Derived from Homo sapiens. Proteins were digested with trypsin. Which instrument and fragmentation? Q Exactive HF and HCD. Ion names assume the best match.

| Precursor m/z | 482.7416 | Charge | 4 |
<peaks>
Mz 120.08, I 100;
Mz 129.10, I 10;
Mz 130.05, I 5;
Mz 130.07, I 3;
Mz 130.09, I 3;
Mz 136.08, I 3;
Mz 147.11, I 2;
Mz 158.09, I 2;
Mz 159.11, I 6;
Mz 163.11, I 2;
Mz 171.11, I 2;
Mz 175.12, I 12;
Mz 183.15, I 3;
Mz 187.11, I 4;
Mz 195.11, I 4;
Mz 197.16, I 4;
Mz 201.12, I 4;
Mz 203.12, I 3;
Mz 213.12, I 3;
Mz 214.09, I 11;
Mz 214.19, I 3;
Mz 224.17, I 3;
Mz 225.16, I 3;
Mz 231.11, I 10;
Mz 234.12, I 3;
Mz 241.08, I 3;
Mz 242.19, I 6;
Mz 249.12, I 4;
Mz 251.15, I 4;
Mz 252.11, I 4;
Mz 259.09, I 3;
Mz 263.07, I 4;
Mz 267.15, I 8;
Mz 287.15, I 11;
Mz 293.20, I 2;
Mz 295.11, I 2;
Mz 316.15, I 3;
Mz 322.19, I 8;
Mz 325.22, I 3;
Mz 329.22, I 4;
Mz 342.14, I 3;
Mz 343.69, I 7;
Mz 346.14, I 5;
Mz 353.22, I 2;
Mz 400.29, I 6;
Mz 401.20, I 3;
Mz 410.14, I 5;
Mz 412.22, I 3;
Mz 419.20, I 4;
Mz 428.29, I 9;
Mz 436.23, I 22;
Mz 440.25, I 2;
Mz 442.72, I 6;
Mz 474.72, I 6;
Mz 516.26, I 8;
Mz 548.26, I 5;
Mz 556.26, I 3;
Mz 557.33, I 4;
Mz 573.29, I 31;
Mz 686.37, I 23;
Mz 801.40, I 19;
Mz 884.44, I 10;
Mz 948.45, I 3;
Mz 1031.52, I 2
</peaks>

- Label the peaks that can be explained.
  m/z 175.12: y1 +R
m/z 322.19: y2 +F
m/z 436.23: y3 +N
m/z 573.29: y4 +H
m/z 287.15: y4++
m/z 801.40: y6 +DL
m/z 401.20: y6++
m/z 474.72: y7++ +M[Oxidation]
m/z 548.26: y8++ +F
m/z 242.19: b2 +KL
m/z 329.22: b3 +S
m/z 428.29: b4 +V
m/z 557.33: b5 +E
m/z 686.37: b6 +E
m/z 343.69: b6++
m/z 158.09: y1-NH3
m/z 419.20: y3-NH3
m/z 556.26: y4-NH3
m/z 884.44: y7-CH4SO
m/z 442.72: y7-CH4SO++
m/z 516.26: y8-CH4SO++
m/z 224.17: b2-H2O
m/z 225.16: b2-NH3
m/z 214.19: a2
m/z 400.29: a4
m/z 159.11: internal SV-CO
m/z 187.11: internal SV
m/z 201.12: internal LS
m/z 241.08: internal EE-H2O
m/z 251.15: internal LH
m/z 252.11: internal HN
m/z 259.09: internal EE
m/z 263.07: internal M[Oxidation]D
m/z 295.11: internal FM[Oxidation]
m/z 316.15: internal SVE
m/z 410.14: internal FM[Oxidation]D
m/z 120.08: imm F

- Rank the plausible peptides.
  KLSVEEFFM[Oxidation]DLHNFR (secure)

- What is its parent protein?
  Protein diaphanous homolog 1 (DIAPH1, O60610), residues 1128 to 1142.

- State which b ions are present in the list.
  b2, b3, b4, b5 and b6.